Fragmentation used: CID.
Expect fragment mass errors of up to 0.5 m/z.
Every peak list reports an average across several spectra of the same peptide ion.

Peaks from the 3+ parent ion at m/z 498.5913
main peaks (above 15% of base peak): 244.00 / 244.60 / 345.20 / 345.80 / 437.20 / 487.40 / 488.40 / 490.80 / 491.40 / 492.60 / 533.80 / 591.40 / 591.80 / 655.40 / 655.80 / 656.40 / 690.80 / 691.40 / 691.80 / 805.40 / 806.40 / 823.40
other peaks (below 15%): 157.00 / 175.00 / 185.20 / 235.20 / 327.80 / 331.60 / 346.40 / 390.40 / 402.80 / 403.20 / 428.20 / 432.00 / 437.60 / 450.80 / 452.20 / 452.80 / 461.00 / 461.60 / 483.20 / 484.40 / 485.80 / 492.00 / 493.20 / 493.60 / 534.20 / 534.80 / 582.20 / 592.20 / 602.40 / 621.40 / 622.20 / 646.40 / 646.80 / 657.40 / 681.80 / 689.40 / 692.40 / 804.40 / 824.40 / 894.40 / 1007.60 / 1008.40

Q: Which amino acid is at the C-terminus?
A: R, that is, arginine.

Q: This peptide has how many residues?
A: Peptide length = 13 residues.

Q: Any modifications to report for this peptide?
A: No modification to report.

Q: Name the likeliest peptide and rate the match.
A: IAKDYVDSDPSKR [firm]

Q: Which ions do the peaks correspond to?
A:
- y1, 175.00
- y3, 390.40
- y4, 487.40
- y5, 602.40
- y6, 689.40
- y6(2+), 345.20
- y7, 804.40
- y7(2+), 402.80
- y9(2+), 533.80
- y11(2+), 655.40
- y12(2+), 690.80
- y12(3+), 461.00
- b2, 185.20
- b4, 428.20
- b7, 805.40
- b9, 1007.60
- y11-18(2+), 646.40
- b5 or y10(2+), 591.40
- y4 13C, 488.40
- b7 13C, 806.40
- b9 13C, 1008.40

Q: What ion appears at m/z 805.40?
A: The peak at m/z 805.40 is assigned to b7, which represents the first 7 residues (IAKDYVD), charge 1+.

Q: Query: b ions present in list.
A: b2, b4, b7 and b9.